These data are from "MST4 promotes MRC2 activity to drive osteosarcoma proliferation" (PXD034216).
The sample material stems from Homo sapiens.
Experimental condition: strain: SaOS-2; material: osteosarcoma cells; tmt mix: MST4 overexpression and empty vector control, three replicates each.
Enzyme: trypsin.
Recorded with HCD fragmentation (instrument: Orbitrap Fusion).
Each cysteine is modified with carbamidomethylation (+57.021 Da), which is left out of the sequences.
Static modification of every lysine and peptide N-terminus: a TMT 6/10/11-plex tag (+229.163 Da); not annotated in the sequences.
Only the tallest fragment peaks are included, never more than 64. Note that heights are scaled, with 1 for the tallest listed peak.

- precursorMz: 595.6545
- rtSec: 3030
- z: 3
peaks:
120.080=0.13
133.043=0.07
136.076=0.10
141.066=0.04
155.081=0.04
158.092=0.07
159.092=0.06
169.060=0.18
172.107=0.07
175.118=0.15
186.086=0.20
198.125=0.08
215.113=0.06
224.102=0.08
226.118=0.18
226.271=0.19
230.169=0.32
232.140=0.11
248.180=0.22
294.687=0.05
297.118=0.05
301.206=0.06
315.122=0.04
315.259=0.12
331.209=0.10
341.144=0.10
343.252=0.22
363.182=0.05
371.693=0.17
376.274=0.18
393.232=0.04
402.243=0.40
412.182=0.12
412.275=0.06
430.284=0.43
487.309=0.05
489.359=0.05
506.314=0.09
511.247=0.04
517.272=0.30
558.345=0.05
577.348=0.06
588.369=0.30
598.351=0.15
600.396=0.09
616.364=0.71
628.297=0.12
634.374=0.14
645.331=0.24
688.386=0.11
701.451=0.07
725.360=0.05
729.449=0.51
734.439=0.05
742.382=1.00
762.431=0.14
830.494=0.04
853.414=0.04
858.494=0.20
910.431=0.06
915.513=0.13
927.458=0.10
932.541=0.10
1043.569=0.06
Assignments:
175.12 y_1
232.14 y_2
331.21 y_3
402.24 y_4
517.27 y_5
645.33 y_6
742.38 y_7
371.69 y_7^2+
927.46 y_9
343.25 b_1
430.28 b_2
616.36 b_3
729.45 b_4
858.49 b_5
915.51 b_6
1043.57 b_7
158.09 y_1-NH3
215.11 y_2-NH3
628.30 y_6-NH3
725.36 y_7-NH3
363.18 y_7-NH3^2+
853.41 y_8-NH3
910.43 y_9-NH3
412.28 b_2-H2O
598.35 b_3-H2O
315.26 a_1
588.37 a_3
701.45 a_4
830.49 a_5
186.09 int GQ
198.13 int QP-CO
226.12 int QP
341.14 int PQD
412.18 int EGQP
511.25 int PQDAV
159.09 W immonium
230.17 cleaved tag
Ranking:
  ISWLEGQPQDAVGR, 0.99
Mods: only the fixed ones; Elemental formula: C76[13C]4H126N21[15N]O24; Intensity explained: 74%; Bond coverage: 13 of 13; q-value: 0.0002; Species: Homo sapiens; Neutral mass: 1783.942 Da